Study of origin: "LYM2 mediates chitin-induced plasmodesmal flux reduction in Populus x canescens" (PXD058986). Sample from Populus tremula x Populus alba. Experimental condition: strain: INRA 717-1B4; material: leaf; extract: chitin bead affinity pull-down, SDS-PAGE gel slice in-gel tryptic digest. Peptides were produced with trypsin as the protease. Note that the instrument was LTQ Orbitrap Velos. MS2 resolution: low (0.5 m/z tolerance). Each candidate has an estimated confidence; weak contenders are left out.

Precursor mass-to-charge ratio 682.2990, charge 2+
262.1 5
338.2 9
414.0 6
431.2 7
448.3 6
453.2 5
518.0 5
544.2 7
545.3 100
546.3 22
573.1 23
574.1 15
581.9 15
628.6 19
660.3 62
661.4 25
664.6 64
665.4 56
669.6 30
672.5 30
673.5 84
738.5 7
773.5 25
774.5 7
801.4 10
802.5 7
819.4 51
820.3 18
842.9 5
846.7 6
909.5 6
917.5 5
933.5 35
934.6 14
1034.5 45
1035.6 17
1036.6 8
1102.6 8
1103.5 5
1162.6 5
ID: NSQTC(+57.02)LDPDASR (confidence 0.99)
Modifications: carbamidomethylation on C5 | Molecular formula: C52H86N18O23S | Mass error: +0.0 ppm | Bonds covered: 8 of 11 | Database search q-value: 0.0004 | Measured neutral mass: 1362.583 Da | Order not fixed by the main ion series: N1-S2, D9-A10, S11-R12
Fragment assignments:
* 262.1 = y2
* 448.3 = y4
* 518.0 = y9++
* 545.3 = y5
* 546.3 = y5 M+1
* 573.1 = y10-H2O++ or b5-H2O
* 581.9 = y10++
* 660.3 = y6
* 661.4 = y6 M+1
* 673.5 = p-H2O++
* 773.5 = y7
* 774.5 = y7 M+1
* 801.4 = b7-H2O
* 819.4 = b7
* 820.3 = b7 M+1
* 933.5 = y8
* 934.6 = y8 M+1
* 1034.5 = y9
* 1035.6 = y9 M+1
* 1102.6 = b10
* 1103.5 = b10 M+1
* 1162.6 = y10